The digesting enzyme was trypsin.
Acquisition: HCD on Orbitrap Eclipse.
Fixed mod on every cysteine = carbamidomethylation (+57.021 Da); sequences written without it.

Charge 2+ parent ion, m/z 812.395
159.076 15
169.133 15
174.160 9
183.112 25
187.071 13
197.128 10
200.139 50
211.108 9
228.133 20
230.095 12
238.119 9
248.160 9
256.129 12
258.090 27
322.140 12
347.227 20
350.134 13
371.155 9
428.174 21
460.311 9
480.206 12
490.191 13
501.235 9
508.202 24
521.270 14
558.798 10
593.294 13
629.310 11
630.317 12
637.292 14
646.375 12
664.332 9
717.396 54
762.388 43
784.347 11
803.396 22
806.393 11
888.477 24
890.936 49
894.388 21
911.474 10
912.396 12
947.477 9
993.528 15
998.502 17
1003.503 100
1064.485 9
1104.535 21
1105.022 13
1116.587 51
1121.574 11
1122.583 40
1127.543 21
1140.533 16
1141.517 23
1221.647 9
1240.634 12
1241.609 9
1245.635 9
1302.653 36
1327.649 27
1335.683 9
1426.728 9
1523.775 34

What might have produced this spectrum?
TGYGEIN(deam)GNAGEISLK
Est. probability: 0.99

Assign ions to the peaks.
{"b_2": 159.076, "b_3": 322.140, "y_3": 347.227, "YGE internal": 350.134, "y_4": 460.311, "a_5": 480.206, "b_5-H2O": 490.191, "b_5": 508.202, "y_11^2": 558.798, "y_6": 646.375, "parent-H2O^2": 803.396, "y_9": 888.477, "y_10": 1003.503, "y_11": 1116.587, "y_12": 1245.635, "y_13": 1302.653}